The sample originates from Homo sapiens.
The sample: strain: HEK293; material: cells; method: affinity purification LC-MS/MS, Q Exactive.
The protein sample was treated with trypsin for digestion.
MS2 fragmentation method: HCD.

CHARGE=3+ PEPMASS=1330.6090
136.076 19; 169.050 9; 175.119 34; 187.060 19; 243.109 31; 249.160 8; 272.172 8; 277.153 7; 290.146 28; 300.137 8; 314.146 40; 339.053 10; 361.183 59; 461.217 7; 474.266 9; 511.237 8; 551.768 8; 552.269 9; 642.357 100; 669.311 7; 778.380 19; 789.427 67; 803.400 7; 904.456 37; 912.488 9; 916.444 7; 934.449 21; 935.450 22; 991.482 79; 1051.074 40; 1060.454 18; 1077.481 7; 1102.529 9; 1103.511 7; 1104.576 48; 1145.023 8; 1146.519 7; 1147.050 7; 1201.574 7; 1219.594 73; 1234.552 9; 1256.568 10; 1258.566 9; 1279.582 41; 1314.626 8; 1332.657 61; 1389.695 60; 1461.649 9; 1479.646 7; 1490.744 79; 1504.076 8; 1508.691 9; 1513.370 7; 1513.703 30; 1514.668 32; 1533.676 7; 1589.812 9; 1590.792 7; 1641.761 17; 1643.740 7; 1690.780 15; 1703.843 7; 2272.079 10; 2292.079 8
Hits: {"NQAFGMNNSLSSNIFN[+0.9840]GTDGSENVTGLDLSDFPALADR": 0.60, "NQAFGMNNSLSSN[+0.9840]IFNGTDGSENVTGLDLSDFPALADR": 0.30}
Positional isomers that this scan does not fully resolve.
Protein: CCR4-NOT transcription complex subunit 2 (CNOT2, Q9NZN8) | Organism: Homo sapiens | Observed mass: 3988.805 Da
Marked peaks under the best match: 175.119 = y1, 243.109 = b2, 290.146 = y2, 314.146 = b3, 361.183 = y3, 461.217 = b4, 474.266 = y4, 642.357 = y6, 789.427 = y7, 904.456 = y8, 991.482 = y9, 1060.454 = b10-17, 1077.481 = b10, 1104.576 = y10, 1201.574 = y11-18, 1219.594 = y11, 1256.568 = y24(2+), 1332.657 = y12, 1389.695 = y13, 1461.649 = b14-17, 1490.744 = y14, 1513.703 = y29(2+), 1589.812 = y15, 1703.843 = y16